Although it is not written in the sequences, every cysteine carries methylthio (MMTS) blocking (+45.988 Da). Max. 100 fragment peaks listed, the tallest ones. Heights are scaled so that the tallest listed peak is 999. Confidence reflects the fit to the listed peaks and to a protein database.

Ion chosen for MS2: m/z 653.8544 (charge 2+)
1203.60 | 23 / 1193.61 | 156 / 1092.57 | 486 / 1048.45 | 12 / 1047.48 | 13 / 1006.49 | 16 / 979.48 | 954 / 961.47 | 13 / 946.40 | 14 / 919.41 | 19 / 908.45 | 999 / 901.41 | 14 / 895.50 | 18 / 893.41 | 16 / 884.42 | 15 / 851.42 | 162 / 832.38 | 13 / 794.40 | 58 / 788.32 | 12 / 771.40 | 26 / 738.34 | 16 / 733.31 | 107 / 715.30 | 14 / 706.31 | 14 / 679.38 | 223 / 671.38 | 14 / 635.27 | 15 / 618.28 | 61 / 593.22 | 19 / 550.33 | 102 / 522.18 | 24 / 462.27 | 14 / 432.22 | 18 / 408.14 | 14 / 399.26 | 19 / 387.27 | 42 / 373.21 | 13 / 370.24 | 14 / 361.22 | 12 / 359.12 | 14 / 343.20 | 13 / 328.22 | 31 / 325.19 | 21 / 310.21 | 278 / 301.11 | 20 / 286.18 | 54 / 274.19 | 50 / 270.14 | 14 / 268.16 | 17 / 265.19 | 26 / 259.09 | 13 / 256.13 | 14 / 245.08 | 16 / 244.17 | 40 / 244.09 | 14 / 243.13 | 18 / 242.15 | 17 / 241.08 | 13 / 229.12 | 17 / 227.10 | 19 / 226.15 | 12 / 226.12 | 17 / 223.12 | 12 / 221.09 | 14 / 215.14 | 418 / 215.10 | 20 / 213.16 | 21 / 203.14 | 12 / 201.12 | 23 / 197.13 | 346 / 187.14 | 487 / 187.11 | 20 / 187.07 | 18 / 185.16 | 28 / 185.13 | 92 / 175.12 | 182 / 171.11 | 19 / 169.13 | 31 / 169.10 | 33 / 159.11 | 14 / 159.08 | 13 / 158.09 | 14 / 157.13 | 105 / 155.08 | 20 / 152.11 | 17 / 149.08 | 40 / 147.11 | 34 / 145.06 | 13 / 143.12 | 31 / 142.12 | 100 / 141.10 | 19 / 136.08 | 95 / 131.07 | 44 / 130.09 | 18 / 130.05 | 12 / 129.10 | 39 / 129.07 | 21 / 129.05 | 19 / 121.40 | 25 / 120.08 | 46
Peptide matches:
* ITLAGGDEYIVR: very high
Modified residues: none
Molecular formula: C58H95N15O19
Calculated mass: 1305.6929 Da
Precursor error: +1.1 ppm
Explained intensity: 79%
Bond coverage: 11 of 11
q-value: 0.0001
Neutral mass: 1305.694 Da
Assignments: 129.07 is AG internal, 136.08 is immonium Y, 157.13 is LA-CO internal, 158.09 is y1-NH3+, 175.12 is y1+, 185.13 is LA internal, 185.16 is IV-CO internal, 187.14 is a2+, 197.13 is b2-H2O+, 213.16 is IV internal, 215.14 is b2+, 242.15 is LAG internal, 245.08 is DE internal, 268.16 is TLA-H2O internal, 274.19 is y2+, 286.18 is TLA internal, 301.11 is AGGD internal, 310.21 is b3-H2O+, 328.22 is b3+, 343.20 is TLAG internal, 359.12 is GGDE internal, 370.24 is y3-NH3+, 387.27 is y3+, 399.26 is b4+, 408.14 is DEY internal, 550.33 is y4+, 679.38 is y5+, 794.40 is y6+, 851.42 is y7+, 908.45 is y8+, 961.47 is y9-H2O+, 979.48 is y9+, 1092.57 is y10+, 1193.61 is y11+

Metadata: The sample comes from Marchantia polymorpha. Protein digestion was performed with trypsin. Which instrument and fragmentation? Orbitrap Exploris 480 and HCD.